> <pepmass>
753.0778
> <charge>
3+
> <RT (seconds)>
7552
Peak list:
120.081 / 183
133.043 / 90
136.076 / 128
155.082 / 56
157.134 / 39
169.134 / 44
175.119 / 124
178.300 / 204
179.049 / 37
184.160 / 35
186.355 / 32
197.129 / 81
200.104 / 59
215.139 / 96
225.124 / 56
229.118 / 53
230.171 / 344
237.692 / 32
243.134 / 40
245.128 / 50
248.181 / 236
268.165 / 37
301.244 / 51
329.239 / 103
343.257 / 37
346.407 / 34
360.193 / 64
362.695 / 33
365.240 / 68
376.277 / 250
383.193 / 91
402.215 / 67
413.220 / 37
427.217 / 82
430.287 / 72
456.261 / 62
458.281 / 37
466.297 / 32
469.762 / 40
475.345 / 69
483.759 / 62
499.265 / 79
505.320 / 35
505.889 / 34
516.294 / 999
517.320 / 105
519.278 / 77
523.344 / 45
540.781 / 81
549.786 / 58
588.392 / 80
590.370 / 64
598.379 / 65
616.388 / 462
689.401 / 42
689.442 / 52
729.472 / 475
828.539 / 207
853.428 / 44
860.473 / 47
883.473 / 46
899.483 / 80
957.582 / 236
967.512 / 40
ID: (tmt)-VTSVIVELEC(cam)PGLDPPFR, probability 0.99
Molecular formula: C99[13C]4H166N23[15N]O30S
Precursor mass error: +3.9 ppm
Bonds covered: 9 of 17
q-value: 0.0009
Protein match: Gremlin-2 (Grem2, O88273)
Position in protein: 128-145
Measured neutral mass: 2256.212 Da
Assigned peaks: Imm-F 120.081 | Imm-C(cam) 133.043 | internal PG 155.082 | y1 175.119 | internal EL-CO 215.139 | internal EL-H2O 225.124 | internal VE 229.118 | cleaved tag 230.171 | internal EL 243.134 | internal PF 245.128 | internal PGL 268.165 | a1 301.244 | b1 329.239 | internal PGLD 383.193 | y3-NH3 402.215 | b2 430.287 | y4-NH3 499.265 | y4 516.294 | b3 517.320 | a4 588.392 | b4-H2O 598.379 | b4 616.388 | b5 729.472 | b6 828.539 | b7 957.582

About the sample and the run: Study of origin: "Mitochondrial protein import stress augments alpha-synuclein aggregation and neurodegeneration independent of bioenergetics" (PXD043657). Material from Mus musculus was analysed. Mouse model of Parkinson disease expressing A53T alpha-synuclein was compared with the same model carrying a mild mitochondrial protein import clogger (Ant1 mutant). Detergent-insoluble fractions of spinal cord were analysed by TMT proteomics to find co-aggregating mitochondrial proteins. Sample conditions: material: spinal cord, Triton X-100 insoluble fraction; extract: 0.5% Triton X-100 insoluble fraction. Proteins were digested with trypsin. Acquired on Orbitrap Fusion Lumos.